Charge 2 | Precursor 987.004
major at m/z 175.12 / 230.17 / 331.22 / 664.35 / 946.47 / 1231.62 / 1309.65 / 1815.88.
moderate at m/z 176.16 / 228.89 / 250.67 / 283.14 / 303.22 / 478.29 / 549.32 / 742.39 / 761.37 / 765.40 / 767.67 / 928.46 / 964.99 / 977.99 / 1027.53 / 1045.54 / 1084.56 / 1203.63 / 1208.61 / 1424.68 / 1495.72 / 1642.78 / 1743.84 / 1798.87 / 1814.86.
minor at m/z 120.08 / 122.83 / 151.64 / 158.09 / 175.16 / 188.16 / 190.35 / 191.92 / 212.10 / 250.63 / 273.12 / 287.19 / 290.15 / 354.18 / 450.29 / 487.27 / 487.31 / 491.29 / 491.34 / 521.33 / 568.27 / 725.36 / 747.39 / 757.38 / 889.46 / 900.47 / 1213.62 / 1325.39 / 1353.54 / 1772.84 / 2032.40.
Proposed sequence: (tmt)-TFADTYVGFPNAAVDR
Posterior probability: 99%
Modifications: a TMT 6/10/11-plex tag on the N-terminus
Formula: C87[13C]4H134N21[15N]O27
Monoisotopic mass: 1971.9893 Da
Matched intensity: 74%
Protein: Mannitol-1-phosphate 5-dehydrogenase (mtlD, A0A1Y0DWW7)
Protein positions: 147-162
Taxon: Lacticaseibacillus rhamnosus
Residues the ladder does not order: P10-V14
Peak assignments: {"664.35": "b(4)", "175.12": "y(1)", "1309.65": "y(12)", "230.17": "whole tag", "331.22": "b(1)", "946.47": "y(9)", "1231.62": "b(9)", "742.39": "y(7)", "928.46": "b(6)", "1027.53": "b(7)", "1084.56": "b(8)", "478.29": "b(2)", "765.40": "b(5)", "977.99": "parent-18^2", "1642.78": "y(15)", "1045.54": "y(10)", "549.32": "b(3)", "1424.68": "y(13)", "1208.61": "y(11)", "1495.72": "y(14)", "1203.63": "a(9)", "303.22": "a(1)", "283.14": "internal PNA", "725.36": "y(7)-17", "568.27": "internal PNAAVD", "354.18": "internal PNAA", "900.47": "a(6)", "212.10": "internal PN", "120.08": "imm F", "889.46": "y(8)", "450.29": "a(2)", "747.39": "b(5)-18", "290.15": "y(2)", "158.09": "y(1)-17", "521.33": "a(3)", "1213.62": "b(9)-18", "273.12": "y(2)-17"}

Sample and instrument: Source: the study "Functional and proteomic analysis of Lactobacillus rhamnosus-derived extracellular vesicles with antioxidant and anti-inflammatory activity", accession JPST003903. In terms of species, the sample is from Lacticaseibacillus rhamnosus. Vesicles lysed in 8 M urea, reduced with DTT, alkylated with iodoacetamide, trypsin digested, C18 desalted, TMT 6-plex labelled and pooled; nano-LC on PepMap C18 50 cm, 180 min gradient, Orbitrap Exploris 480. The sample: strain: BS-Pro-8 (KCTC 15876BP); material: bacterial vesicles (extracellular vesicles and cell-derived vesicles, pooled); method: TMT 6-plex, nano-LC C18, Orbitrap Exploris 480; tmt channels: extracellular vesicles and cell-derived vesicles. The sample was digested using trypsin. Precursors were fragmented using HCD.